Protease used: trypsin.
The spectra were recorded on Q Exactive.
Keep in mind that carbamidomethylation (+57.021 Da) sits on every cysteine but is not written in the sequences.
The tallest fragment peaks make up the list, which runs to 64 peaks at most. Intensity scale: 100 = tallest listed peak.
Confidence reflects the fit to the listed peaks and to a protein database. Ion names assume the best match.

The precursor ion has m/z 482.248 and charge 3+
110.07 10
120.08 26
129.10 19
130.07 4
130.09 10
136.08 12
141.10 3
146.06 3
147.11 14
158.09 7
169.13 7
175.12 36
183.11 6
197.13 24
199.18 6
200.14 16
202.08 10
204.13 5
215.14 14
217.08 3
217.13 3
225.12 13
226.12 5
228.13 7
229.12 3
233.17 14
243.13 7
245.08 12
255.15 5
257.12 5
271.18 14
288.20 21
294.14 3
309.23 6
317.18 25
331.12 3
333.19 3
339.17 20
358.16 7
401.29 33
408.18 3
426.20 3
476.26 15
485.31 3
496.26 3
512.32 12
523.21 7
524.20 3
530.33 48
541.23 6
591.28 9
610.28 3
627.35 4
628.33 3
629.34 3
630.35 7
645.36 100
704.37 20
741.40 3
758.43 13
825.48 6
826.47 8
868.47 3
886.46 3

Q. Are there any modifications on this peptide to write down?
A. Nope.

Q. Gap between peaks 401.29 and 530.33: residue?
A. The gap comes to 129.04. The residue that fits is glutamate (E), residue mass 129.04.

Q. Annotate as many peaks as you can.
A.
- y1, 175.12
- y2, 288.20
- y3, 401.29
- y4, 530.33
- y5, 645.36
- b2, 243.13
- y1-NH3, 158.09
- y2-NH3, 271.18
- y4-H2O, 512.32
- y5-H2O, 627.35
- y5-NH3, 628.33
- b2-H2O, 225.12
- b3-H2O, 339.17
- b4-H2O, 426.20
- b5-H2O, 541.23
- a2, 215.14
- int(LN-CO), 200.14
- int(NS), 202.08
- int(DE-CO), 217.08
- int(LN), 228.13
- int(LD), 229.12
- int(DE), 245.08
- int(SDQ), 331.12
- int(LDE), 358.16

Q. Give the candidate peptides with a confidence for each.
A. ELNSDQLDEILR - 99%

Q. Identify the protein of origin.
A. Sodium/potassium-transporting ATPase subunit alpha (LOC411083, A0A7M7IHQ2), residues 690 to 701.

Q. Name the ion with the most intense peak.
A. m/z 645.36 is labelled y5, which refers to the last 5 residues (DEILR), charge 1+.